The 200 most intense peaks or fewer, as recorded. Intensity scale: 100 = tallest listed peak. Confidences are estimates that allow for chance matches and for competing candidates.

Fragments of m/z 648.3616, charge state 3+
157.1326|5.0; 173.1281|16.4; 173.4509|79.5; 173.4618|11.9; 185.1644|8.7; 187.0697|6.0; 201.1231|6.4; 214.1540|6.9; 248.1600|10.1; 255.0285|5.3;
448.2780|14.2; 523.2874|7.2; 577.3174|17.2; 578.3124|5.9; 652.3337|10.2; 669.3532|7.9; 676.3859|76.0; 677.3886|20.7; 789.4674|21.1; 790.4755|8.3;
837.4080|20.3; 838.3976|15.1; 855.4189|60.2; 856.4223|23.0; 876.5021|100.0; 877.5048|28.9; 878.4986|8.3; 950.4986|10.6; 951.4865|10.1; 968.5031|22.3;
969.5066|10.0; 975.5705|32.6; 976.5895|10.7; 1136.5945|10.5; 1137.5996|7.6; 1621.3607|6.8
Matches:
* QIGLQEADIVSIVESITK: firm, 99%
Mods: none; Molecular formula: C85H147N21O30; Monoisotopic mass: 1942.0623 Da; Precursor mass error: +0.4 ppm; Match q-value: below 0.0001; Protein match: Thiamine pyrophosphate enzyme, central domain protein (CLOSTASPAR_01054, C0CVQ1); Residues: 11-28; Taxon: [Clostridium] asparagiforme; Precursor neutral mass: 1942.063 Da; Residues whose order the peaks leave open: Q1-E6, A7-D8, S15-I16, T17-K18
Identified fragments:
SI-28 internal 173.1281
AD internal 187.0697
SI internal 201.1231
a2 214.1540
y2 248.1600
y4 448.2780
b5-17 523.2874
y5 577.3174
b6-17 652.3337
b6 669.3532
y6 676.3859
y6 13C 677.3886
y7 789.4674
y7 13C 790.4755
b8-18 837.4080
b8-17 838.3976
b8 855.4189
b8 13C 856.4223
y8 876.5021
y8 13C 877.5048
b9-18 950.4986
b9 968.5031
b9 13C 969.5066
y9 975.5705
b11-18 1136.5945
b11-18 13C 1137.5996

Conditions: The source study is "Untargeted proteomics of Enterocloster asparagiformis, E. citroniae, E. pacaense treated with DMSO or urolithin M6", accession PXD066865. Sample conditions: material: cell lysate; treatment: vehicle (DMSO); time: 4 h. The proteins had been digested by trypsin. Instrument | Orbitrap Fusion.